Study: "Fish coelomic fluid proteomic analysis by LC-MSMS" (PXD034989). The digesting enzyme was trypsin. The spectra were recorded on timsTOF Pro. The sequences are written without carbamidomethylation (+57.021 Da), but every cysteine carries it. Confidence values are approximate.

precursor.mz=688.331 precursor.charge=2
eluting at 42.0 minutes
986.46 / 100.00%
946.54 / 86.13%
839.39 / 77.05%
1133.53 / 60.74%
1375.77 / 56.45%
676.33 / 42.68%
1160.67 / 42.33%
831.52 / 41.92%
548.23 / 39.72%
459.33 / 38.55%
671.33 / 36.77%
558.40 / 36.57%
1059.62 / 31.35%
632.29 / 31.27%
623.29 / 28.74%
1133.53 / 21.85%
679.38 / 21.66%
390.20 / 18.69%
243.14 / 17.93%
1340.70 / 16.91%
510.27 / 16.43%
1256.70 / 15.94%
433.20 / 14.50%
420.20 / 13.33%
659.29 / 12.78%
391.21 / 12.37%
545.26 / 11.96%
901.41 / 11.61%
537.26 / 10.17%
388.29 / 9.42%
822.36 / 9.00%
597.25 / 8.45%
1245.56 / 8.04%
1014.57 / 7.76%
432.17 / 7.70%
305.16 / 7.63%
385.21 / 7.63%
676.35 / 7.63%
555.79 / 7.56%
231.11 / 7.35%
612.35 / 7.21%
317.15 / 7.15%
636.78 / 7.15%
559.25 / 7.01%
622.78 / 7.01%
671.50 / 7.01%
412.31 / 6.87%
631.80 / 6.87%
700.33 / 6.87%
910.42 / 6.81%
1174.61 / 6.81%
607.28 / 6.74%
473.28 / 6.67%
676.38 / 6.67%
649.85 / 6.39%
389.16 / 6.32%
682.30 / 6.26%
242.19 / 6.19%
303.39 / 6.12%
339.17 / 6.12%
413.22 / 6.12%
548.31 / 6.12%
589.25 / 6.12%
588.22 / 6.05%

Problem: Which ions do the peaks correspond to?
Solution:
243.14,b2
390.20,b3
420.20,y6(2+)
433.20,y3
537.26,b4
548.23,y4
622.78,y9-H2O(2+)
659.29,y5-NH3
676.33,y5
700.33,b5
822.36,y6-NH3
839.39,y6
986.46,y7
1133.53,y8

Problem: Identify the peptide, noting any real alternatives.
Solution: IEFFYKDEER
Match confidence: very high, 99%

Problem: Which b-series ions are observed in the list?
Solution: b2, b3, b4 and b5.